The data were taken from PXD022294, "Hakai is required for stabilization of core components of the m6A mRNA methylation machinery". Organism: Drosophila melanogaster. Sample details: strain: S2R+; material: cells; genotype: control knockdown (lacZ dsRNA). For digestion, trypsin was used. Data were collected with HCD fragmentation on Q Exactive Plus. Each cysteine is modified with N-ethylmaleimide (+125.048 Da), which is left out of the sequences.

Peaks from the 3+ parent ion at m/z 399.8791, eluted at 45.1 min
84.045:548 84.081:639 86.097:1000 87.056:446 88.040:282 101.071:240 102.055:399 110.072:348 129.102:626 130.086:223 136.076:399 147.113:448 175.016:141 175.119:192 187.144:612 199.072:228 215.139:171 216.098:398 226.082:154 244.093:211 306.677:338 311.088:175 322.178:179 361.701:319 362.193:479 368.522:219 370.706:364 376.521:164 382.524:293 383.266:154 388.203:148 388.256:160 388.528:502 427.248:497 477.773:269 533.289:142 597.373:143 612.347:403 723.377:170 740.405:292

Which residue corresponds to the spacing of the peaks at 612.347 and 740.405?
Gap: 128.058 | Match: glutamine (Q) | Residue mass: 128.059

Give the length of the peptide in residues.
10 residues.

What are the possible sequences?
NETLQSHLQK - 99%

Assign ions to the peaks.
immonium L/I 86.097; immonium K-NH3 84.081; y1-H2O 129.102; internal-TL-CO 187.144; immonium E-H2O 84.045; y7++ 427.248; y6-NH3++ 362.193; y1 147.113; a1 87.056; y5 612.347; immonium E 102.055; a2 216.098; y6++ 370.706; immonium H 110.072; y5++ 306.677; y6-H2O++ 361.701; y6 740.405; y8++ 477.773; immonium Q 101.071; y1-NH3 130.086; b2 244.093; internal-TL 215.139; y6-NH3 723.377; y3 388.256; b2-H2O 226.082; y9-H2O++ 533.289

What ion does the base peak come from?
m/z 86.097 is identified as immonium L/I, representing the immonium ion of leucine or isoleucine.